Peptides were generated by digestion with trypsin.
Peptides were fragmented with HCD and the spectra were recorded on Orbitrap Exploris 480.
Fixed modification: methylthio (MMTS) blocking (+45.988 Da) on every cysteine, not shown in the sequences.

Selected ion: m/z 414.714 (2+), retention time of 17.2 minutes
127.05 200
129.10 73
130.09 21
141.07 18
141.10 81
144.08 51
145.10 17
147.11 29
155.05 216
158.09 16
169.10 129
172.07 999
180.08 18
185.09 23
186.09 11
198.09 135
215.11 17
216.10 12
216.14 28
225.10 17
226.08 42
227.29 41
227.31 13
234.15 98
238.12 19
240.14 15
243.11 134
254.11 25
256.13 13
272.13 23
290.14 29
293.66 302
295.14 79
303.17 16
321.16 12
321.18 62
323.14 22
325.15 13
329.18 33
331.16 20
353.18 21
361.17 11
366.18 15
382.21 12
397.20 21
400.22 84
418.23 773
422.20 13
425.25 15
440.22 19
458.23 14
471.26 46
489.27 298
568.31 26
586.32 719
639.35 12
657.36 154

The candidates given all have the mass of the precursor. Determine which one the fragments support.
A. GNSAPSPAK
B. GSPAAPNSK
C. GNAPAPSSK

C
Per candidate, the matched b and y ions number 4 for A, 2 for B and 11 for C.

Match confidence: 0.99
Peak annotations: [(129.10, "y1-H2O"), (130.09, "y1-NH3"), (141.10, "int(AP-CO)"), (144.08, "a2"), (147.11, "y1"), (155.05, "b2-NH3"), (158.09, "int(NA-CO)"), (169.10, "int(AP)"), (172.07, "b2"), (185.09, "int(PS)"), (186.09, "int(NA)"), (215.11, "a3"), (216.14, "y2-H2O"), (225.10, "b3-H2O"), (226.08, "b3-NH3"), (234.15, "y2"), (238.12, "int(APS-H2O)"), (240.14, "int(APA)"), (243.11, "b3"), (254.11, "int(PSS-H2O)"), (256.13, "int(APS)"), (272.13, "int(PSS)"), (293.66, "y6++"), (303.17, "y3-H2O"), (321.18, "y3"), (323.14, "b4-NH3"), (329.18, "y7++"), (353.18, "int(PAPS)"), (400.22, "y4-H2O"), (418.23, "y4"), (440.22, "int(PAPSS)"), (471.26, "y5-H2O"), (489.27, "y5"), (568.31, "y6-H2O"), (586.32, "y6"), (639.35, "y7-H2O"), (657.36, "y7")]